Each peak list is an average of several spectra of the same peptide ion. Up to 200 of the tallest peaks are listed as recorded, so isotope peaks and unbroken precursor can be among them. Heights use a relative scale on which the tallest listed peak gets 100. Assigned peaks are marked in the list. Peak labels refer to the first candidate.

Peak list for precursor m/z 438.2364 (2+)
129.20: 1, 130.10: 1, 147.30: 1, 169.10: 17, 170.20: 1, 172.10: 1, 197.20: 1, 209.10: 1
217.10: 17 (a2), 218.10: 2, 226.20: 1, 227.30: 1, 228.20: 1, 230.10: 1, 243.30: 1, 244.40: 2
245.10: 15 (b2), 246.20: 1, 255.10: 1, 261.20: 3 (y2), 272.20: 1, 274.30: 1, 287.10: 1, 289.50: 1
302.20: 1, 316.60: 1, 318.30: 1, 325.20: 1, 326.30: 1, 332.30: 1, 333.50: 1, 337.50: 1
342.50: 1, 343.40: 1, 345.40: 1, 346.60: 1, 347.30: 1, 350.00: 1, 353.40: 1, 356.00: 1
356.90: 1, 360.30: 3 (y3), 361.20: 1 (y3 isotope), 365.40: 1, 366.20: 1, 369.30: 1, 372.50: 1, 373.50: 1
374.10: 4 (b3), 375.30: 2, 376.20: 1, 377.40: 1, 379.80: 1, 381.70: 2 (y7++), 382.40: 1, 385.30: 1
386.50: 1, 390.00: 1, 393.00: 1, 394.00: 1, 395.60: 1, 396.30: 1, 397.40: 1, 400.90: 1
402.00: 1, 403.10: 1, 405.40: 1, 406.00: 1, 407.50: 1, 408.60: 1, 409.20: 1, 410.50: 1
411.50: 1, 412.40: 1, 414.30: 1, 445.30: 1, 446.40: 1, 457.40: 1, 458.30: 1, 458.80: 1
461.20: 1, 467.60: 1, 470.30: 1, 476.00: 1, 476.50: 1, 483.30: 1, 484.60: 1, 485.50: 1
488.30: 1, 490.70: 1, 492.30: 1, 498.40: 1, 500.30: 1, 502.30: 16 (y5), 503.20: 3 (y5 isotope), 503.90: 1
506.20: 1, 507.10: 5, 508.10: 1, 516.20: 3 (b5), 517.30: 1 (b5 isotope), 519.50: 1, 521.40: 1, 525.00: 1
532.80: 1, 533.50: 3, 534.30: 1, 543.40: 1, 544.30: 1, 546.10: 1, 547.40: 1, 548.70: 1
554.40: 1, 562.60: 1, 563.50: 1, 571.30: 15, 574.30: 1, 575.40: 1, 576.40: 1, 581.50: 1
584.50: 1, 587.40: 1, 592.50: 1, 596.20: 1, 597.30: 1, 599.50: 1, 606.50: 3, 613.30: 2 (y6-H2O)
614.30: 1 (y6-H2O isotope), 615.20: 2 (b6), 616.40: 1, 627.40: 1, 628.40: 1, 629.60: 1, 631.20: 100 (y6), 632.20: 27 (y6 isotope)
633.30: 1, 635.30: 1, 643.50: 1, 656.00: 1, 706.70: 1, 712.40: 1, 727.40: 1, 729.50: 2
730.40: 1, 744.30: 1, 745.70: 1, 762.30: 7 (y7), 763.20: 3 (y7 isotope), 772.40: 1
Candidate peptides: {"LMEAAVNK": 0.99}
Modified residues: none
Elemental formula: C37H66N10O12S
Monoisotopic mass: 874.4582 Da
Bonds covered: 5 of 7
Source protein: Glucose-1-phosphate thymidylyltransferase 1 (rfbA, P37744)
Species: Escherichia coli
Residues the ladder does not order: N7-K8

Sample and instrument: Sample origin: Escherichia coli. Ions fragmented via CID. Fragment tolerance: 0.5 m/z.